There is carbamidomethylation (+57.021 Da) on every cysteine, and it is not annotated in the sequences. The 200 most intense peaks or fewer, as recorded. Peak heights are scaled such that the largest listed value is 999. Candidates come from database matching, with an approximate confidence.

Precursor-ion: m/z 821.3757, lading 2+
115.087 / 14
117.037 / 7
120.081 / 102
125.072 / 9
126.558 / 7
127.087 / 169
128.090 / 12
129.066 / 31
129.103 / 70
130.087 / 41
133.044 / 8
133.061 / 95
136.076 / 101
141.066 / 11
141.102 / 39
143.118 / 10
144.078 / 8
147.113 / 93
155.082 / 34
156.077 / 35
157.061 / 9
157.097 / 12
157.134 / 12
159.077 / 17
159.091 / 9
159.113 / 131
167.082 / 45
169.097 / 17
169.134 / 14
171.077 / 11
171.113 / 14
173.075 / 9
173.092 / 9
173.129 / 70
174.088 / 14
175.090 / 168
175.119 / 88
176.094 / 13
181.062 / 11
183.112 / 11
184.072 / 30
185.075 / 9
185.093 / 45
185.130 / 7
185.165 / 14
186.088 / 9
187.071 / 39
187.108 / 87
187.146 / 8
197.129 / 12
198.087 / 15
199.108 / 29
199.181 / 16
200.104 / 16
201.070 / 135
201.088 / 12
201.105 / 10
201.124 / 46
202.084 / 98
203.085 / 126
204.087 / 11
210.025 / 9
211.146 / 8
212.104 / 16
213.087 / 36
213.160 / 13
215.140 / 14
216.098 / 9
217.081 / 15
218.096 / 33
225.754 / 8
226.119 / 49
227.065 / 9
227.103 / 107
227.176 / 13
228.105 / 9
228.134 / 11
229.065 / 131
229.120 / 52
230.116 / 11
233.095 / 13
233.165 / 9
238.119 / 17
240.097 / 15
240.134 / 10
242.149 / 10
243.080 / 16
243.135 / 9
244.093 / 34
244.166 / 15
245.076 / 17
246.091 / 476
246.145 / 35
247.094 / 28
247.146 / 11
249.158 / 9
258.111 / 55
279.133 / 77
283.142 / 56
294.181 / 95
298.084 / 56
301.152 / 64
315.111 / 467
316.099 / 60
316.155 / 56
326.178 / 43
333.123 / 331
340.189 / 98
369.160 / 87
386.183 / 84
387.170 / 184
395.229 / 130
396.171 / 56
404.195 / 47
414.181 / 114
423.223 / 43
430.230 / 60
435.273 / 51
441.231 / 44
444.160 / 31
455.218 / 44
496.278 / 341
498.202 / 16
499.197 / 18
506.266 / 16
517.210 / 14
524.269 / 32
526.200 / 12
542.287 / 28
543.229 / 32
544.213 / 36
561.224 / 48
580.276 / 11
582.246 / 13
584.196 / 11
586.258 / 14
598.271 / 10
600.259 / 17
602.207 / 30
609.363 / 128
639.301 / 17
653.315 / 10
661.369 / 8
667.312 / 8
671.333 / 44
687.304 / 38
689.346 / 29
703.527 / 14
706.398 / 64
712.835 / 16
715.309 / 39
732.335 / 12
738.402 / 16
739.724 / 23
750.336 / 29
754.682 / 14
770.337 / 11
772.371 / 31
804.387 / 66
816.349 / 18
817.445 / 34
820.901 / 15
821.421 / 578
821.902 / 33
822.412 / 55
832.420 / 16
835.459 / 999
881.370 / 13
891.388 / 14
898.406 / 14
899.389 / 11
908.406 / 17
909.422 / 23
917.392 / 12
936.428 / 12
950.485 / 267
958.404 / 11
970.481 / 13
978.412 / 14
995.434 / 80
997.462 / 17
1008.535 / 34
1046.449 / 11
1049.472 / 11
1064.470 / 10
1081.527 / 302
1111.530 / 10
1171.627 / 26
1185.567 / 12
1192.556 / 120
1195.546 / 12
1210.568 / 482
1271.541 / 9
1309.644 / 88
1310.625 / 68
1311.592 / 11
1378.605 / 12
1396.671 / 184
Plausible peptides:
  MNSVEMDPEITTFK: 0.99
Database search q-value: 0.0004; Measured neutral mass: 1640.737 Da
Peak labels: F immonium 120.081 | y1-H2O 129.103 | y1-NH3 130.087 | y1 147.113 | internal SV-CO 159.113 | internal SV-H2O 169.097 | internal NS-CO 174.088 | internal NS-H2O 184.072 | internal NS-H2O iso1 185.075 | internal DP-CO 185.093 | internal SV 187.108 | internal IT-CO 187.146 | internal IT-H2O 197.129 | internal PE-CO 199.108 | internal VE-CO 201.124 | internal NS 202.084 | internal DP 213.087 | internal IT 215.140 | a2 218.096 | internal PE 227.103 | internal PE iso1 228.105 | b2-NH3 229.065 | internal VE 229.120 | internal EI 243.135 | b2 246.091 | b2 iso1 247.094 | internal NSV-H2O 283.142 | y2 294.181 | internal NSV 301.152 | b3-H2O 315.111 | b3-NH3 316.099 | b3 333.123 | internal PEI 340.189 | y3 395.229 | b4-H2O 414.181 | internal DPEI 455.218 | y4 496.278 | internal PEITT 542.287 | b5-H2O 543.229 | b5-NH3 544.213 | y5 609.363 | y6 738.402 | y7-H2O 817.445 | y7 835.459 | y8 950.485 | y9 1081.527 | y10-H2O 1192.556 | y10 1210.568 | y11 1309.644 | y12 1396.671

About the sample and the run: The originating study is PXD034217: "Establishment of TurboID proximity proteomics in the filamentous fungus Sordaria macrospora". The sample under study is from Sordaria macrospora. Recorded for this sample: material: mycelium; medium: Sordaria Westergaard's medium with 50 nM biotin and 40 mg/L arginine; time: 4 days growth; treatment: biotin boost 10 µM, 30 min; extract: biotin affinity purification (Strep-Tactin). Digestion: trypsin. These spectra were measured on Q Exactive HF. Charge deconvolution was applied to those fragments whose charge was readable.